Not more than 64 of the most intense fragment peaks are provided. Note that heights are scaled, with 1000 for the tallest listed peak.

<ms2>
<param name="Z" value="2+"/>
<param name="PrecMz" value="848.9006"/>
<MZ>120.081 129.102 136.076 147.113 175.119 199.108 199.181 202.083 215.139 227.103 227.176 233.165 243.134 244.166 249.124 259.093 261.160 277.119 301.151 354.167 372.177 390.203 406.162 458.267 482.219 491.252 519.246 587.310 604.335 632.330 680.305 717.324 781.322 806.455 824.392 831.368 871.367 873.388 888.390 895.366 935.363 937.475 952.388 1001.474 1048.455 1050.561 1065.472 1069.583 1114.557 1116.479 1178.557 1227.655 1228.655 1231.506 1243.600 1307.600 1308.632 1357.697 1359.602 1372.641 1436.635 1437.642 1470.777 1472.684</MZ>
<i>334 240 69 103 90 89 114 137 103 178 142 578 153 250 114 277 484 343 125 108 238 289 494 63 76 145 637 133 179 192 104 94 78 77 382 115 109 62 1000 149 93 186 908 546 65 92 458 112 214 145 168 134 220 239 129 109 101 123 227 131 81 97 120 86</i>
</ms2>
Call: IFEELIGNNM[Oxidation]EM[Oxidation]PK
Reliability: 0.99
PTMs: oxidation on M10 and oxidation on M12 | Calculated monoisotopic mass: 1695.7848 Da | Precursor mass error: +1.1 ppm | Matched intensity: 65% | Cleavages seen: 9 of 13 | Order not fixed by the main ion series: I1-F2, N9-M12
Annotated peaks: 120.081: immonium F, 129.102: y1-H2O, 147.113: y1, 233.165: a2, 244.166: y2, 261.160: b2, 354.167: int(EEL-H2O), 372.177: int(EEL), 390.203: b3, 406.162: int(FEE), 491.252: a4, 519.246: b4, 604.335: a5, 632.330: b5, 717.324: y6-CH4SO, 781.322: y6, 831.368: y7-CH4SO, 888.390: y8-CH4SO, 895.366: y7, 935.363: y8-NH3, 952.388: y8, 1001.474: y9-CH4SO, 1048.455: y9-NH3, 1065.472: y9, 1114.557: y10-CH4SO, 1178.557: y10, 1243.600: y11-CH4SO, 1307.600: y11, 1372.641: y12-CH4SO, 1436.635: y12, 1437.642: y12 isotope

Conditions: Origin (species): Borreliella burgdorferi. The sample: run type: fraction series; strain: B31-5A4; extract: total proteome, high pH reversed-phase fractionation; fraction: fraction 2.